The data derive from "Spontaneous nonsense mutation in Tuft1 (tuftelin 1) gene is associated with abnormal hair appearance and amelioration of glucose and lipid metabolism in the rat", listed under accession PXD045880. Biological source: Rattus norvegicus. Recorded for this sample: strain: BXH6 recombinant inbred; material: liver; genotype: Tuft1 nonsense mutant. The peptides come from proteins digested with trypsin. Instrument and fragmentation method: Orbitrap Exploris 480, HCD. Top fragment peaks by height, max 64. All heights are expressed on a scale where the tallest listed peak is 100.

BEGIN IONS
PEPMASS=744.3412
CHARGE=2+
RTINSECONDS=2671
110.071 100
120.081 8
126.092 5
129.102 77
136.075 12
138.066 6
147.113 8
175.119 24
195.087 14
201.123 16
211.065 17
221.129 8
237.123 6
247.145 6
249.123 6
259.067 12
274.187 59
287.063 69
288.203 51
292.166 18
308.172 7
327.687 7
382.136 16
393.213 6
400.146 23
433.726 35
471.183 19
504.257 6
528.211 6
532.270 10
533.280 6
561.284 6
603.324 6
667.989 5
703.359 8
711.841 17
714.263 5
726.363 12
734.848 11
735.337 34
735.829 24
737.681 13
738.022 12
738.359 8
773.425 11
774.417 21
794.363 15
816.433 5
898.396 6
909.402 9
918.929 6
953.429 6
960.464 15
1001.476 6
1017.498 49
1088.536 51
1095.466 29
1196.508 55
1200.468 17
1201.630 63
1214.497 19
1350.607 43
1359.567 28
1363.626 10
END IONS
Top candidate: HC(mmts)LAGGEALNSDVR, confident, 99%
Modified residues: methylthio (MMTS) blocking on C2
Mass error: +1.5 ppm
Cleavages seen: 10 of 13
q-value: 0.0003
Measured neutral mass: 1486.668 Da
Peak assignments: y1+ = 175.119; y2+ = 274.187; y6+ = 703.359; y7+ = 774.417; y9+ = 960.464; y10+ = 1017.498; y11+ = 1088.536; y12+ = 1201.630; y13+ = 1350.607; b2+ = 287.063; b3+ = 400.146; b4+ = 471.183; b5+ = 528.211; b7+ = 714.263; b9+ = 898.396; b12+ = 1214.497; b3-H2O+ = 382.136; a2+ = 259.067; prec-H2O++ = 735.337; prec-NH3++ = 735.829; immonium H = 110.071